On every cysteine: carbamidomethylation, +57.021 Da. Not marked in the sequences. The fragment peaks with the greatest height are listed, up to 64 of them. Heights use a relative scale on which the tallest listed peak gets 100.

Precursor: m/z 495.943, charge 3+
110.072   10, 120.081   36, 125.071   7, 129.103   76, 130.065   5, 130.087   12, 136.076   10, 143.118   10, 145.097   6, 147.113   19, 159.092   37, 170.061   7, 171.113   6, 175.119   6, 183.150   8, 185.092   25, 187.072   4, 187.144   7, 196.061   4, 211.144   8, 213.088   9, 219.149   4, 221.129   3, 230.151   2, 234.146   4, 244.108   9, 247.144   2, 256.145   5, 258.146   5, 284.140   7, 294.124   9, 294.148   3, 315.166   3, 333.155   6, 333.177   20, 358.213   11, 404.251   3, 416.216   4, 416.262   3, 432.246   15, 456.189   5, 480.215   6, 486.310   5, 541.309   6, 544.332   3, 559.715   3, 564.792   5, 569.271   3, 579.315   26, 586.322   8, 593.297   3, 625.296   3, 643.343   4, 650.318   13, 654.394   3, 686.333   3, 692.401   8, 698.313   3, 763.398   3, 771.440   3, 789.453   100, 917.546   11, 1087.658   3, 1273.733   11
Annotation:
- y7, 789.453
- y1-18, 129.103
- immonium W, 159.092
- immonium F, 120.081
- y5, 579.315
- a2, 185.092
- y3, 333.177
- y1, 147.113
- y4, 432.246
- y1-17, 130.087
- y11, 1273.733
- y8, 917.546
- internal-PLF, 358.213
- internal-GI-28, 143.118
- b2, 213.088
- internal-WG, 244.108
- internal-PL-28, 183.150
- internal-PL, 211.144
- y6, 692.401
- internal-PW, 284.140
- internal-GI, 171.113
- internal-PW-28, 256.145
- y2-18, 258.146
- b4, 456.189
- internal-KPLF, 486.310
- internal-GE, 187.072
- internal-FV-28, 219.149
- internal-PLFVGE, 643.343
- y7-18, 771.440
- y10^2, 544.332
- y10, 1087.658
- b5, 569.271
- y3-18, 315.166
- internal-FV, 247.144
Candidates:
#1 DPWGIKPLFVGEK, 0.99
PTMs: none | Chemical formula: C72H108N16O18 | Calculated monoisotopic mass: 1484.8028 Da | Share of listed intensity explained: 77% | Bonds covered: 10 of 12 | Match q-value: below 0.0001 | Residues the ladder does not order: D1-P2, G11-E12

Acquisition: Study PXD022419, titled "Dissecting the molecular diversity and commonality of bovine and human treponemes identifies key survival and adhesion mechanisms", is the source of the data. Recorded for this sample: organism: Treponema phagedenis; material: cell pellet. Protein digestion was performed with trypsin. The mass spectrometer used for acquisition was Q Exactive.